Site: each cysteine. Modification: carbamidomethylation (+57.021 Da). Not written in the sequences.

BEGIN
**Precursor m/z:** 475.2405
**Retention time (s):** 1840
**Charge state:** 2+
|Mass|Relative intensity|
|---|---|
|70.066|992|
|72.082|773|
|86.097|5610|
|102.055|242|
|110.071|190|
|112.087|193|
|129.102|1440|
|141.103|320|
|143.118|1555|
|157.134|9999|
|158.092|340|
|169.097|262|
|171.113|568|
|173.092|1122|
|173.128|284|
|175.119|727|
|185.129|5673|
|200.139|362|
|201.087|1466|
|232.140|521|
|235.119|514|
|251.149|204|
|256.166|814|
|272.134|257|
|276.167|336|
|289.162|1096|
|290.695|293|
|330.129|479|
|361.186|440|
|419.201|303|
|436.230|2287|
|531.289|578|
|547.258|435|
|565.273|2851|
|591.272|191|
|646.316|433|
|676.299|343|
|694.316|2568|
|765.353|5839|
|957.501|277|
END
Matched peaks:
86.097 immonium L/I
102.055 immonium E
112.087 immonium R-NH3
157.134 a2
158.092 y1-NH3
173.092 AE-CO internal
175.119 y1
185.129 b2
201.087 AE internal
232.140 y2
256.166 b3
272.134 y3-NH3
289.162 y3
330.129 AEE internal
419.201 y4-NH3
436.230 y4
547.258 y5-H2O
565.273 y5
676.299 y6-H2O
694.316 y6
765.353 y7
Top hit: ALAEEFGGR, 99%
Elemental formula: C41H64N12O14
Calculated monoisotopic mass: 948.4665 Da
Mass error: -0.1 ppm
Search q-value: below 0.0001
Species: Frankia alni
Neutral mass: 948.466 Da
Order not shown by the fragments: A1-L2
Probably co-isolated: AVPAKPTLDGIEGR, charge 3, m/z 475.27; its peaks: b2 171.113, y3 361.186, y5 531.289, y6 646.316, y9 957.501

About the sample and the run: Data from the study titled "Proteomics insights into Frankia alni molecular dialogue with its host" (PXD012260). The sample analysed here came from Frankia alni ACN14a. Proteomic profiling of the nitrogen-fixing actinobacterium Frankia alni ACN14a to define proteins involved in its molecular dialogue with its actinorhizal plant host. Recorded for this sample: strain: ACN14a. The protein sample was treated with trypsin for digestion. Tandem mass spectra were obtained on Q Exactive.